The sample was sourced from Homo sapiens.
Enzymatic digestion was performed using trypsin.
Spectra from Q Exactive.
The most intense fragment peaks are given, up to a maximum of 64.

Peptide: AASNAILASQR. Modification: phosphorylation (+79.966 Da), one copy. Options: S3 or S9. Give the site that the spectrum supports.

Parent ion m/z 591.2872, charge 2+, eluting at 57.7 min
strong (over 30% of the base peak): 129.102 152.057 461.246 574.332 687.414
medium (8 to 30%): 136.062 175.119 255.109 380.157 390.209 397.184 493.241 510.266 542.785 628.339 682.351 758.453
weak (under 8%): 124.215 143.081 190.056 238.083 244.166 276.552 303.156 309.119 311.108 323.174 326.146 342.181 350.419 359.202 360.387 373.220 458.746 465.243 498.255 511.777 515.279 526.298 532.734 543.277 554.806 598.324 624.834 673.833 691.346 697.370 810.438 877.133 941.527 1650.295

When tested against y4 at 461.246, y5 at 574.332 and y6 at 687.414, the placement at S3 holds and the placement at S9 does not. Modification site S3, peptide AAS[Phospho]NAILASQR.

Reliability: 99%
Explained peaks: {"574.332": "y5", "687.414": "y6", "461.246": "y4", "397.184": "b5-H3PO4", "390.209": "y3", "510.266": "b6-H3PO4", "758.453": "y7", "175.119": "y1", "326.146": "b4-H3PO4", "143.081": "b2"}